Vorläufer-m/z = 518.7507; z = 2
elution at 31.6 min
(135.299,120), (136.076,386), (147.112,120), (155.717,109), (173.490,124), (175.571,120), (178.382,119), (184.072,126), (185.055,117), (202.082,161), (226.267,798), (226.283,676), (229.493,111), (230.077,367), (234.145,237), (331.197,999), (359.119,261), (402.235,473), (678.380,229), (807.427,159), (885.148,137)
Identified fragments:
mz,ion
331.197,y3
402.235,y4
136.076,immonium Y
230.077,b2
359.119,b3
234.145,y2
678.380,y6
202.082,a2
807.427,y7
147.112,y1
ID: NDEYIAPSK [0.99]
Molecular formula: C45H69N11O17 | Theoretical neutral mass: 1035.4873 Da | Intensity explained: 57% | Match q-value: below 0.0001 | Protein's organism: Chlamydomonas reinhardtii | Stretches of unproven order: N1-D2, Y4-I5

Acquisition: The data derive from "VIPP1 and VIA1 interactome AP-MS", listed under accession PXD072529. Species in the dataset: Synechocystis sp. PCC 6803 and Chlamydomonas reinhardtii. The sample: extract: co-immunoprecipitation eluate, in-gel trypsin digest. Cleaved with trypsin. Dissociation method: HCD.